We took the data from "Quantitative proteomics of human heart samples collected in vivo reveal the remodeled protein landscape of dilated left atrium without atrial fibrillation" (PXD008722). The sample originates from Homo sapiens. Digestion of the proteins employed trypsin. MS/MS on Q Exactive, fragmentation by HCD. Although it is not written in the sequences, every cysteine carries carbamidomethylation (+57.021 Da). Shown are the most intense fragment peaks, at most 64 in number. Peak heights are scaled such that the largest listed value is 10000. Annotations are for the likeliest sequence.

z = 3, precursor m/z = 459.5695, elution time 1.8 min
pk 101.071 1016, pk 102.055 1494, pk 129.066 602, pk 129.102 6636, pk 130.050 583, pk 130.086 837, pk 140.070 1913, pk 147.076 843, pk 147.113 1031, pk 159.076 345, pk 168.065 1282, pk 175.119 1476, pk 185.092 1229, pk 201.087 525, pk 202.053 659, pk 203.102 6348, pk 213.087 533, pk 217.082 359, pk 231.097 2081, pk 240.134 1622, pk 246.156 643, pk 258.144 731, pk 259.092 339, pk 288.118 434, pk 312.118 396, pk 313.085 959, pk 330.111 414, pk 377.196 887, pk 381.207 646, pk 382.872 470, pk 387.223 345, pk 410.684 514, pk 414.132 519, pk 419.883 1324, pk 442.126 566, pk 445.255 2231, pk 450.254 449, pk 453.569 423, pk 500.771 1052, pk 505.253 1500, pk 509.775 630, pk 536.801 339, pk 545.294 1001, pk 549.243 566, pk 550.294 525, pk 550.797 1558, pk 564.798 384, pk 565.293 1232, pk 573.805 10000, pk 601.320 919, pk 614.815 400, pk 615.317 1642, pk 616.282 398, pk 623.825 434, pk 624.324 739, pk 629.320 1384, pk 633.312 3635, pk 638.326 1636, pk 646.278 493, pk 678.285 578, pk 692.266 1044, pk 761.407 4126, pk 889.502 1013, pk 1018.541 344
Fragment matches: y1 175.119, y2 246.156, y3 377.196, y4 505.253, y5 633.312, y6 761.407, y6^2 381.207, y7 889.502, y7^2 445.255, y8 1018.541, y8^2 509.775, y9^2 545.294, y10^2 573.805, y10^3 382.872, y11^2 638.326, b2 231.097, b3 288.118, y8-H2O^2 500.771, y10-H2O^2 564.798, y10-NH3^2 565.293, y11-H2O^2 629.320, b2-H2O 213.087, a2 203.102, prec-H2O^3 453.569, GA internal 129.066, AE internal 201.087, EK-H2O internal 240.134, EK internal 258.144, immonium Q 101.071, immonium E 102.055
Likeliest peptide: TEGAEKKQQMAR
How sure: confident, 99%
Chemical formula: C55H97N19O20S
Bond coverage: 11 of 11
Protein match: 14-3-3 protein zeta/delta (YWHAZ, P63104)
Protein's organism: Homo sapiens